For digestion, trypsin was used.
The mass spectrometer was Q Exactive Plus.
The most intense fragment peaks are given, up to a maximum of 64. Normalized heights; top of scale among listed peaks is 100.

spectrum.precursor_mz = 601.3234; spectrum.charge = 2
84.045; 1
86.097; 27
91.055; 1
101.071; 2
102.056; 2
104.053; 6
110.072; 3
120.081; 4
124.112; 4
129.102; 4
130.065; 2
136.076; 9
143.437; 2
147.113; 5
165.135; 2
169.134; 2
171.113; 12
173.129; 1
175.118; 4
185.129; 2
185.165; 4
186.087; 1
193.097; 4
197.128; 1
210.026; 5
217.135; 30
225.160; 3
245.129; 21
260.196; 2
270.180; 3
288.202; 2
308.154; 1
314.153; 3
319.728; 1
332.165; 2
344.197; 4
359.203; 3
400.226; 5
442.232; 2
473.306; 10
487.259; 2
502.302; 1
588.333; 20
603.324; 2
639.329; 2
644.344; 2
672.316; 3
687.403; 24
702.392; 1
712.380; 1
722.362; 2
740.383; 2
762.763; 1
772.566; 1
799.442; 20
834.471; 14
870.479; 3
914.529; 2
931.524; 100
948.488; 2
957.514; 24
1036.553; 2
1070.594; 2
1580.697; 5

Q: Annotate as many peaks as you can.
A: {"y1": 175.118, "y2": 288.202, "y4": 603.324, "y5": 702.392, "y6": 799.442, "y6^2+": 400.226, "y7": 870.479, "y8": 957.514, "y9": 1070.594, "b2": 245.129, "b3": 332.165, "b3-H2O": 314.153, "a2": 217.135, "imm E-H2O": 84.045, "imm L/I": 86.097, "imm E": 102.056, "imm M": 104.053}

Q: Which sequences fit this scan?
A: MLSAPVWEIR
How sure: near certain, 99%

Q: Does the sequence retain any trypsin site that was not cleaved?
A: No missed sites.

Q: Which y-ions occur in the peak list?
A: y1, y2, y4, y5, y6, y7, y8 and y9.